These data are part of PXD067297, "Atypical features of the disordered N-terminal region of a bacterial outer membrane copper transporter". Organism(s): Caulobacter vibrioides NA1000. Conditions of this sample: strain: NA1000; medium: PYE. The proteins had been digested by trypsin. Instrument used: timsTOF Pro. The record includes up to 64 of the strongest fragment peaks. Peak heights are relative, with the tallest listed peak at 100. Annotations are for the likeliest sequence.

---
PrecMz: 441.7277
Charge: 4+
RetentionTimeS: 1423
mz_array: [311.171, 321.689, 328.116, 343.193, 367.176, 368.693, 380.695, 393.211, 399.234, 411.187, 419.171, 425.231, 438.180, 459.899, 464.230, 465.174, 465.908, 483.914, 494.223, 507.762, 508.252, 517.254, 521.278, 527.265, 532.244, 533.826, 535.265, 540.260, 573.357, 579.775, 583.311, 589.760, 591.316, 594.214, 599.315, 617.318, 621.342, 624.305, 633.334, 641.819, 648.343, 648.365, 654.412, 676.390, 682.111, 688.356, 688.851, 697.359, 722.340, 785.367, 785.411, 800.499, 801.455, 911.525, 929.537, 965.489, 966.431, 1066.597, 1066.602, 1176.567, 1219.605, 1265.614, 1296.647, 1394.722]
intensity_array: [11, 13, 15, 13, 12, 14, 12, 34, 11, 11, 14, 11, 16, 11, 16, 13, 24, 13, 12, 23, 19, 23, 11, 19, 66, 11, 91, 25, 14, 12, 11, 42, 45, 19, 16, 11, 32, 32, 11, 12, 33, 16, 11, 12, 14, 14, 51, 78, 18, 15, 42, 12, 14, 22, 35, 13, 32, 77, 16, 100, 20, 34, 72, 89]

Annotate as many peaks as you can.
- 573.357: y5+
- 800.499: y7+ +AR
- 929.537: y8+ +E
- 1066.602: y9+ +H
- 591.316: y10++ +D
- 1296.647: y11+ +D
- 697.359: y12++ +P
- 527.265: y14+++ +AD
- 911.525: y8-H2O+
- 688.356: y12-H2O++
- 688.851: y12-NH3++
- 328.116: int DPD
- 399.234: int RLE
- 465.174: int PDDH
- 594.214: int PDDHE

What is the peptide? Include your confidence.
LAADPDDHEARLELAK, probability 0.99

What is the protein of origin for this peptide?
Thioredoxin (CCNA_00109, A0A0H3C5Z7), residues 223 to 238.

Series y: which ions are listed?
y5, y7, y8, y9, y10, y11, y12 and y14.